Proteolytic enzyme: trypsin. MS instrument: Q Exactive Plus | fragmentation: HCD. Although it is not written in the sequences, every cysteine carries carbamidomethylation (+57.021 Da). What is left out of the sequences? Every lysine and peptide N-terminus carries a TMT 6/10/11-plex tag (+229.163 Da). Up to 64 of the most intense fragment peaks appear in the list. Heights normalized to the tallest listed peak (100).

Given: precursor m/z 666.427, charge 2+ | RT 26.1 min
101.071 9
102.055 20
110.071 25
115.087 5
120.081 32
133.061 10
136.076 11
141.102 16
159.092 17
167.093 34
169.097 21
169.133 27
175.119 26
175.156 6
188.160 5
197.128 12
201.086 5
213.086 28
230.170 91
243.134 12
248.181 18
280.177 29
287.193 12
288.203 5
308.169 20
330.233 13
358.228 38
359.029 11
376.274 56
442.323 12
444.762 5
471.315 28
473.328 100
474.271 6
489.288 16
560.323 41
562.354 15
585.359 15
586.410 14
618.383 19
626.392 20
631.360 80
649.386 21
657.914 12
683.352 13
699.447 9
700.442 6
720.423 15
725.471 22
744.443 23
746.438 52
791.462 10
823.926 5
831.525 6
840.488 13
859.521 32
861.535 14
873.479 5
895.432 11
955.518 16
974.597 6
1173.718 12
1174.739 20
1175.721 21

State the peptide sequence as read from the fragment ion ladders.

At charge 2+, a precursor m/z of 666.427 gives a neutral mass of 1330.839 Da.

From a start of water plus a proton (19.018), the y ions read from the C-terminal end:
y1 376.274: +357.256 = K(+229.16)
y2 473.328: +97.054 = P
y3 586.410: +113.082 = L/I
y5 861.535: +275.125 = a gap (could be F + Q, in either order)
Final y -> MH+: 470.31 = a gap (could be L/I + Q, after taking off the terminal +229.16, in either order)

b series, N-terminal end first, starting from the mass of a proton (1.007):
b1 287.193: +286.186 = G with the terminal +229.16
b2 358.228: +71.035 = A
b3 471.315: +113.087 = L/I
b4 618.383: +147.068 = F
b5 746.438: +128.055 = Q
b6 859.521: +113.083 = L/I
Step from the final b ion to the whole peptide (MH+ - H2O): 454.32 = a gap (could be K(+229.16) + P, in either order)

Assigned peptide GALFQLPK, theoretical mass 1330.838 Da. The masses do not tell L from I, so that choice is not read from the ladders.

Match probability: 99%
Matched peaks: y1 (376.27), y2 (473.33), y3 (586.41), y5 (861.54), b1 (287.19), b2 (358.23), b3 (471.32), b4 (618.38), b5 (746.44), b6 (859.52), a2 (330.23), a6 (831.53), precursor-NH3++ (657.91), immonium Q (101.07), immonium F (120.08), whole tag (230.17)